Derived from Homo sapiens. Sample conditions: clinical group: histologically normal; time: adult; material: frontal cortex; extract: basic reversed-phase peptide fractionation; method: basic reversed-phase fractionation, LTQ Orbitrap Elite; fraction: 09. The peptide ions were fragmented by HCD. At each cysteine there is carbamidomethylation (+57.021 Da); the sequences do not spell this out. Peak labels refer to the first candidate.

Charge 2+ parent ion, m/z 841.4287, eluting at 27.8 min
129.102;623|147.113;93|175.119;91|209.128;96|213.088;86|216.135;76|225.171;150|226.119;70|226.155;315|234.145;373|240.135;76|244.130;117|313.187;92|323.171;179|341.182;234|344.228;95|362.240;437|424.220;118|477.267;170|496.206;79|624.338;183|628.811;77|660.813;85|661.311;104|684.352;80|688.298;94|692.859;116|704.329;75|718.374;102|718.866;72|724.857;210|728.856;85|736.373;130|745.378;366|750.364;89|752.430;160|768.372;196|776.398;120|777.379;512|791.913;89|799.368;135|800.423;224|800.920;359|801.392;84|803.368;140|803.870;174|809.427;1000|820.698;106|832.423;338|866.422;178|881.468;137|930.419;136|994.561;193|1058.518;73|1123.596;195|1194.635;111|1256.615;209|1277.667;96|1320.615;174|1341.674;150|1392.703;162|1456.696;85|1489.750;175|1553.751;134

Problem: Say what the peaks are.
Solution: 147.11 y1 +K, 234.15 y2 +S, 362.24 y3 +K, 477.27 y4 +D, 624.34 y5 +F, 752.43 y6 +K, 881.47 y7 +E, 994.56 y8 +I, 1123.60 y9 +E, 1194.64 y10 +A, 1341.67 y11 +M[+15.9949], 1456.70 y12 +D, 728.86 y12++, 1553.75 y13 +P, 777.38 y13++, 226.16 b2 +KP, 341.18 b3 +D, 688.30 b6 +M[+15.9949]AE, 930.42 b8 +IE, 1058.52 b9 +K, 1320.62 b11 +FD, 660.81 b11++, 724.86 b12++ +K, 768.37 b13++ +S, 129.10 y1-H2O, 216.14 y2-H2O, 344.23 y3-H2O, 1277.67 y11-CH4SO, 1392.70 y12-CH4SO, 1489.75 y13-CH4SO, 745.38 y13-CH4SO++, 209.13 b2-NH3, 323.17 b3-H2O, 424.22 b4-CH4SO, 866.42 b8-CH4SO, 1256.62 b11-CH4SO, 313.19 a3, 809.43 p-CH4SO++, 832.42 p-H2O++, 213.09 internal PD, 244.13 internal DK, 661.31 b11++ isotope

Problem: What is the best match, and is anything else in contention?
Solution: KPDM[+15.9949]AEIEKFDKSK
Conf.: firm

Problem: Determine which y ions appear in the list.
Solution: y1, y2, y3, y4, y5, y6, y7, y8, y9, y10, y11, y12 and y13.

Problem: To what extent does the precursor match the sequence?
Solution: Computed m/z 841.4269, giving +2.1 ppm error.

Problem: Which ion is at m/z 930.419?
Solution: That's b8 at m/z 930.419, in other words the first 8 residues (KPDMAEIE), charge 1+.